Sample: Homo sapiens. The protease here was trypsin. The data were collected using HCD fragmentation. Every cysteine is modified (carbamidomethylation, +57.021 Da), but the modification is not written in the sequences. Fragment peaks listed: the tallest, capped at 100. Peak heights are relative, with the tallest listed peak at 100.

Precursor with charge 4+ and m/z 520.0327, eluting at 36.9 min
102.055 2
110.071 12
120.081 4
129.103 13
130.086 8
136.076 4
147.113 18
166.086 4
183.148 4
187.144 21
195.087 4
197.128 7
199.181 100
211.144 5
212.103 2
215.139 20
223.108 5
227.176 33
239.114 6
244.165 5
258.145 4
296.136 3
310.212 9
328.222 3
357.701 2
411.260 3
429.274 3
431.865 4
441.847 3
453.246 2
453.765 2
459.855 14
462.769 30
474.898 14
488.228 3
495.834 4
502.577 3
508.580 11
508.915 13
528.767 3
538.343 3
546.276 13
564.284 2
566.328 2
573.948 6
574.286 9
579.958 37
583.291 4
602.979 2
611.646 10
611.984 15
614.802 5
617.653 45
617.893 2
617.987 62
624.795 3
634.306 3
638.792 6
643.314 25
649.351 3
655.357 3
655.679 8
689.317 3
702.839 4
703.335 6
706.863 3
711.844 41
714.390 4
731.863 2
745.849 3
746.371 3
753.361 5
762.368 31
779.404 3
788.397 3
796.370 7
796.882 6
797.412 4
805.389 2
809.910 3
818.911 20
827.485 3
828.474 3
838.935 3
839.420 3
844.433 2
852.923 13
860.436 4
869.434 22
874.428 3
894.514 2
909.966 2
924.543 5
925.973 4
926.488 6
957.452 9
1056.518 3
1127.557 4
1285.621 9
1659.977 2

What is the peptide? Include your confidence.
LILTLTHGTAVCTRTYEK
Confidence: high, 99%
Also possible: none in contention

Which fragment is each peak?
y1+ at 147.113 | y6+ at 797.412 | y7+ at 957.452 | y8+ at 1056.518 | y8++ at 528.767 | y9+ at 1127.557 | y9++ at 564.284 | y10++ at 614.802 | y11+ at 1285.621 | y11++ at 643.314 | y12++ at 711.844 | y12+++ at 474.898 | y13++ at 762.368 | y13+++ at 508.580 | y14++ at 818.911 | y14+++ at 546.276 | y15++ at 869.434 | y15+++ at 579.958 | y16++ at 925.973 | y16+++ at 617.653 | b2+ at 227.176 | y1-H2O+ at 129.103 | y1-NH3+ at 130.086 | y2-H2O+ at 258.145 | y6-H2O+ at 779.404 | y11-H2O++ at 634.306 | y12-H2O++ at 702.839 | y12-NH3++ at 703.335 | y13-H2O++ at 753.361 | y14-H2O++ at 809.910 | y15-H2O++ at 860.436 | a2+ at 199.181 | LT-CO internal at 187.144 | HG internal at 195.087 | LT-H2O internal at 197.128 | LT internal at 215.139 | TH internal at 239.114 | THG internal at 296.136 | ILT-H2O internal at 310.212 | ILT internal at 328.222 | LTLT internal at 429.274 | TLTH internal at 453.246 | imm(E) at 102.055 | imm(H) at 110.071 | imm(Y) at 136.076 | y13+++ isotope at 508.915 | y16+++ isotope at 617.987

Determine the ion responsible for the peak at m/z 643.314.
Ion: y11++. m/z: 643.314. Corresponds to the last 11 residues (GTAVCTRTYEK), charge 2+.

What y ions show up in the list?
y1, y6, y7, y8, y9, y10, y11, y12, y13, y14, y15 and y16.

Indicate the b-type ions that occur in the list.
b2.

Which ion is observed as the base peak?
m/z: 199.181 | Ion: a2+ | Description: the first 2 residues (LI), charge 1+, minus CO